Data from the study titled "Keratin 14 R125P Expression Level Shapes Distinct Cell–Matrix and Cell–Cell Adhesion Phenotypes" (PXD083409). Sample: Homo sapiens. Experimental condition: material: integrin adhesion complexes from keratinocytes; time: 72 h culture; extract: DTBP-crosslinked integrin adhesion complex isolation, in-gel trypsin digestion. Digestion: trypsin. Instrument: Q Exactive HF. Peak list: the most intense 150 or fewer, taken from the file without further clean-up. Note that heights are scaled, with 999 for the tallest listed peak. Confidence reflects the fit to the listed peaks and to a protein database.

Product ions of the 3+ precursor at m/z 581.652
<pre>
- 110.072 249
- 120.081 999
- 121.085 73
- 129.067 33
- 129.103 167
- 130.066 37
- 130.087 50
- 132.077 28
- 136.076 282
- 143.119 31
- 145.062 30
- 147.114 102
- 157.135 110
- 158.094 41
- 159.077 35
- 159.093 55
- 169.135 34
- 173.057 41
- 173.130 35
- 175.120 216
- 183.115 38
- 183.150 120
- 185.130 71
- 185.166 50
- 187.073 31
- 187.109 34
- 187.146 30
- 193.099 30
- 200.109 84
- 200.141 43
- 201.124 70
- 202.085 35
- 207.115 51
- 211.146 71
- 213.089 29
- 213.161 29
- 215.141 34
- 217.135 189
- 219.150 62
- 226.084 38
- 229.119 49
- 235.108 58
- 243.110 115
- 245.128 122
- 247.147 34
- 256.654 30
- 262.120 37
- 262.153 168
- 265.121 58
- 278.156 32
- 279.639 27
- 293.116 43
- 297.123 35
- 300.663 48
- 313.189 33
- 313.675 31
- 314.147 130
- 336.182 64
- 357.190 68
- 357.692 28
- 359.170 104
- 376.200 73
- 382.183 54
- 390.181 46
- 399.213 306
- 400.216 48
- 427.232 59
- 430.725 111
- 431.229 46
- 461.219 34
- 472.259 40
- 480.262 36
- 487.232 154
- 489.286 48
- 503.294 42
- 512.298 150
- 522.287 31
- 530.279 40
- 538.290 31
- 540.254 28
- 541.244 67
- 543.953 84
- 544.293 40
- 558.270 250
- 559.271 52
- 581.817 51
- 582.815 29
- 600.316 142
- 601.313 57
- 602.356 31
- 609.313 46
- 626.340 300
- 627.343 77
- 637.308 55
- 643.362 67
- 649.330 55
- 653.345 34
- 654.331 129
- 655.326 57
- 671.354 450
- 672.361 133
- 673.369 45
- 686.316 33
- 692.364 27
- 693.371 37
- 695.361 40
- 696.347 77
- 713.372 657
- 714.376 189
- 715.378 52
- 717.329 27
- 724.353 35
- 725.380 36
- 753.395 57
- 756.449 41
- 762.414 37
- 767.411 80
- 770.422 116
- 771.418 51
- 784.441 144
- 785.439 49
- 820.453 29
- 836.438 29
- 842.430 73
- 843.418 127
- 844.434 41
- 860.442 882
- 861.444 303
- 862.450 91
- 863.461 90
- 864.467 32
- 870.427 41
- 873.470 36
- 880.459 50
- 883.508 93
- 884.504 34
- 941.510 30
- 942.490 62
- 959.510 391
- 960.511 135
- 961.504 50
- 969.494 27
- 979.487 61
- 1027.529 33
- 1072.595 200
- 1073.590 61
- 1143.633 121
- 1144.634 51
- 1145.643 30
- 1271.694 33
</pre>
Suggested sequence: IPFNQALVFSNLHSR (confident)
Modified residues: none
Chemical formula: C80H123N23O21
Cleavages seen: 13 of 14
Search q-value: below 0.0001
Source protein: Probable ATP-dependent RNA helicase DDX20 (DDX20, Q9UHI6)
Location: 307-321
Precursor neutral mass: 1741.934 Da
Labelled peaks:
m/z 110.072: imm(H)
m/z 120.081: imm(F)
m/z 121.085: imm(F) iso1
m/z 157.135: int(AL-CO)
m/z 158.094: y1-NH3+
m/z 175.120: y1+
m/z 183.150: a2+
m/z 185.130: int(AL)
m/z 185.166: int(LV-CO)
m/z 200.109: y3++
m/z 202.085: int(SN)
m/z 207.115: int(FS-CO)
m/z 211.146: b2+
m/z 213.161: int(LV)
m/z 219.150: int(VF-CO)
m/z 235.108: int(FS)
m/z 243.110: int(NQ)
m/z 245.128: y2-NH3+
m/z 247.147: int(VF)
m/z 256.654: y4++
m/z 262.120: int(FN)
m/z 262.153: y2+
m/z 313.189: int(QAL)
m/z 313.675: y5++
m/z 314.147: int(NQA)
m/z 357.190: y6++
m/z 357.692: y6++ iso1
m/z 359.170: int(PFN)
m/z 382.183: y3-NH3+
m/z 390.181: int(FNQ)
m/z 399.213: y3+
m/z 400.216: y3+ iso1
m/z 427.232: int(NQAL)
m/z 430.725: y7++
m/z 431.229: y7++ iso1
m/z 461.219: int(FNQA)
m/z 472.259: b4+
m/z 480.262: y8++
m/z 487.232: int(PFNQ)
m/z 512.298: y4+
m/z 558.270: int(PFNQA)
m/z 559.271: int(PFNQA) iso1
m/z 600.316: b5+
m/z 609.313: y5-NH3+
m/z 626.340: y5+
m/z 627.343: y5+ iso1
m/z 643.362: a6+
m/z 653.345: b6-H2O+
m/z 654.331: b6-NH3+
m/z 671.354: b6+
m/z 672.361: b6+ iso1
m/z 673.369: b6+ iso2
m/z 693.371: y12++
m/z 695.361: y6-H2O+
m/z 696.347: y6-NH3+
m/z 713.372: y6+
m/z 714.376: y6+ iso1
m/z 715.378: y6+ iso2
m/z 756.449: a7+
m/z 767.411: b7-NH3+
m/z 784.441: b7+
m/z 785.439: b7+ iso1
m/z 842.430: y7-H2O+
m/z 843.418: y7-NH3+
m/z 860.442: y7+
m/z 861.444: y7+ iso1
m/z 862.450: y7+ iso2
m/z 883.508: b8+
m/z 884.504: b8+ iso1
m/z 942.490: y8-NH3+
m/z 959.510: y8+
m/z 960.511: y8+ iso1
m/z 1072.595: y9+
m/z 1073.590: y9+ iso1
m/z 1143.633: y10+
m/z 1144.634: y10+ iso1
m/z 1145.643: y10+ iso2
m/z 1271.694: y11+